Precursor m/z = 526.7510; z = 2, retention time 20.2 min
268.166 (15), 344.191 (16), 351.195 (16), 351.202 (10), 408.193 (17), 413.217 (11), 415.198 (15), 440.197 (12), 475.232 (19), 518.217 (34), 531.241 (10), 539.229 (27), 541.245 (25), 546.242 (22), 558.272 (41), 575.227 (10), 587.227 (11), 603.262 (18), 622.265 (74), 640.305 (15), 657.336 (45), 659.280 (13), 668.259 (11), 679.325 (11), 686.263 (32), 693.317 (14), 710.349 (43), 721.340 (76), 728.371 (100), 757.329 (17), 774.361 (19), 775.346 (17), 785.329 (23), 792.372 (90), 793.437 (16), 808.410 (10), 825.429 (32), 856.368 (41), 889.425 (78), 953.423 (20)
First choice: VPAVM(ox)MNM(ox)K
Match probability: 75%
Next best: VPAVM(ox)M(ox)NMK, probability 20%
Protein: Thyroxine-binding globulin (LOC116065880, A0A8C9YIC8)
Observed mass: 1051.487 Da
Peak labels for the first candidate: b3 268.166; y3-64 344.191; y3 408.193; y4-64 475.232; y4 539.229; y5-64 622.265; y5 686.263; y6 785.329; y7-64 792.372; y7 856.368; y8-64 889.425; y8 953.423

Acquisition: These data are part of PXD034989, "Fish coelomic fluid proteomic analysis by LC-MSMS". Digestion: trypsin. Recorded on timsTOF Pro.